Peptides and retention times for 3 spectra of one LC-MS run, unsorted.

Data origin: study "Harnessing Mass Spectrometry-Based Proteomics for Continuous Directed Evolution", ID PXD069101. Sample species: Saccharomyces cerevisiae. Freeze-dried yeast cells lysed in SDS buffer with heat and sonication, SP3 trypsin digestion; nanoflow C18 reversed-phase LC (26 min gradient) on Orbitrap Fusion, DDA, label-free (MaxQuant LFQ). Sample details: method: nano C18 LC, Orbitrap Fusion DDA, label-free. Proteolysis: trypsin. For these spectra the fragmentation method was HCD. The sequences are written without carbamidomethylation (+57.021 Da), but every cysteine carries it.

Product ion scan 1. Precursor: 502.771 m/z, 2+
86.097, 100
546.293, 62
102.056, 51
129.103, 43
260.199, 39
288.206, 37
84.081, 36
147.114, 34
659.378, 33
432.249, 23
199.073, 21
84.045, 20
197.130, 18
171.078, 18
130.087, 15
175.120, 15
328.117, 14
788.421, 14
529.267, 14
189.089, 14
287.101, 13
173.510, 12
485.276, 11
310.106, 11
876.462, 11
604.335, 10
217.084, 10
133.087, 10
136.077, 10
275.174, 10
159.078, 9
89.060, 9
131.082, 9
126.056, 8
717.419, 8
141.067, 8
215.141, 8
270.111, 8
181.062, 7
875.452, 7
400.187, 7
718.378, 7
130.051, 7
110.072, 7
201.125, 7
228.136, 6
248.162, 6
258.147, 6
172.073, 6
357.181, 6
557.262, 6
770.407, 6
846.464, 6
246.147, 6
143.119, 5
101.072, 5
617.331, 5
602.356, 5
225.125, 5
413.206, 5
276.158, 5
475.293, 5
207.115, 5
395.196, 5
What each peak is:
147.11,y1 +K
248.16,y2 +T
475.29,y4 +QV
604.34,y5 +E
717.42,y6 +I
846.46,y7 +E
159.08,b2 +GT
129.10,y1-H2O
130.09,y1-NH3
141.07,b2-H2O
270.11,b3-H2O
131.08,a2
357.18,int(EQV)
84.05,imm. E-H2O
84.08,imm. K-NH3
86.10,imm. L/I
101.07,imm. Q
102.06,imm. E
Assignment: GTEIEQVTK (very strong, 99%)
tR = 9.3 min

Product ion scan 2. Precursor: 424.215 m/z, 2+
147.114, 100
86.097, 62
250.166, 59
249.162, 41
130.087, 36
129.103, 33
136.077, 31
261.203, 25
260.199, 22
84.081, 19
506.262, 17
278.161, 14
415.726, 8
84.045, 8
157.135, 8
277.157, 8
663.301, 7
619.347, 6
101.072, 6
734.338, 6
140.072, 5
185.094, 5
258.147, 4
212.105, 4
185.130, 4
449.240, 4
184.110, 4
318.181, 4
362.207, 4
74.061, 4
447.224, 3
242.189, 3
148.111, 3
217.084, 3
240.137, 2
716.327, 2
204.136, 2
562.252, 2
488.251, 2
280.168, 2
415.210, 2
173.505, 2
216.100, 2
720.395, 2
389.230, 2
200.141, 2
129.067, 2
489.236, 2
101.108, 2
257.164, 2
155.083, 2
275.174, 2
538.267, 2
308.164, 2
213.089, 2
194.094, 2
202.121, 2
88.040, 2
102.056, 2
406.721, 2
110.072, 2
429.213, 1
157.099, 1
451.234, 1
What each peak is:
147.11,y1 +K
204.14,y2 +G
318.18,y3 +N
447.22,y4 +E
562.25,y5 +D
663.30,y6 +T
734.34,y7 +A
185.13,b2 +IA
129.10,y1-H2O
130.09,y1-NH3
429.21,y4-H2O
716.33,y7-H2O
157.14,a2
415.21,parent-H2O++
74.06,imm. T
84.05,imm. E-H2O
84.08,imm. K-NH3
86.10,imm. L/I
88.04,imm. D
101.11,imm. K
102.06,imm. E
Assignment: IATDENGK (very strong, 99%)
tR = 6.7 min

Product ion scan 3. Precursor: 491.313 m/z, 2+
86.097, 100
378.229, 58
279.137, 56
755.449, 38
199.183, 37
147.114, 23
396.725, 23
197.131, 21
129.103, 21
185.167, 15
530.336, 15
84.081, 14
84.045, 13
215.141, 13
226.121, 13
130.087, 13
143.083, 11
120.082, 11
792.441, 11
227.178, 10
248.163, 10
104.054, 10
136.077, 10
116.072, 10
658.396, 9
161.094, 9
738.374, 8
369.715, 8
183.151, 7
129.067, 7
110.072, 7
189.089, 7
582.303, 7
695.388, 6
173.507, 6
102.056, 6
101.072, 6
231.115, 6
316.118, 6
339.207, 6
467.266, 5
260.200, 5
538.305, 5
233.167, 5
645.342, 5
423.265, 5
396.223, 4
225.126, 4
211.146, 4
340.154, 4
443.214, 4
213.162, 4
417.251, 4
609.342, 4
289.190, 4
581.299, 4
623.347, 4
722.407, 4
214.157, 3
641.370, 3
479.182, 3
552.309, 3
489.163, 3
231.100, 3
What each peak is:
147.11,y1 +K
530.34,y5
226.12,b2 +QP
339.21,b3 +L
129.10,y1-H2O
130.09,y1-NH3
101.07,a1
84.05,imm. Q-NH3
84.08,imm. K-NH3
86.10,imm. L/I
Assignment: QPLIKPASK (strong, 90%)
tR = 13.8 min